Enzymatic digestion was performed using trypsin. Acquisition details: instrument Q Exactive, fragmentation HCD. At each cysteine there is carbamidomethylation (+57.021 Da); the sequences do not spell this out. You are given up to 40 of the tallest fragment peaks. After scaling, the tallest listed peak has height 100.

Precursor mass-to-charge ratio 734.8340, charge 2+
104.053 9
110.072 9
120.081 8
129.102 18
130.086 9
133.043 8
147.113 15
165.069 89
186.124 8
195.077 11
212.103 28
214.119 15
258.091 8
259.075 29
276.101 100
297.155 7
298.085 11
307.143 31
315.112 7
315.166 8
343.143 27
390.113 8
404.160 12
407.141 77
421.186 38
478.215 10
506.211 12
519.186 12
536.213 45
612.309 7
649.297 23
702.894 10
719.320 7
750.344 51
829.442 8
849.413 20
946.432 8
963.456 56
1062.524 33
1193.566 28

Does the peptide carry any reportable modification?
Yes - oxidation on M1.

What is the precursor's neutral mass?
The calculation (m/z − 1.00728) × 2 returns 1467.653 Da.

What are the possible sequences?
{"M[Oxidation]QMVNVTIDNCK": "99%"}

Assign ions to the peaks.
y1 147.113
y2 307.143
y3 421.186
y4 536.213
y5 649.297
y6 750.344
y7 849.413
y8 963.456
y9 1062.524
y10 1193.566
b2 276.101
b3 407.141
b4 506.211
b6 719.320
y1-18 129.102
y1-17 130.086
y3-17 404.160
y4-17 519.186
y8-17 946.432
b2-64 212.103
b2-18 258.091
b2-17 259.075
b3-64 343.143
b3-17 390.113
a4 478.215
internal VN-28 186.124
internal VN 214.119
internal NVT-18 297.155
internal NVT 315.166
immonium M 104.053
immonium C(cam) 133.043

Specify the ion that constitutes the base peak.
It is b2 at m/z 276.101: the first 2 residues (MQ), charge 1+.

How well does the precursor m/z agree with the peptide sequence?
The expected m/z is 734.8333, making the error +1.0 ppm.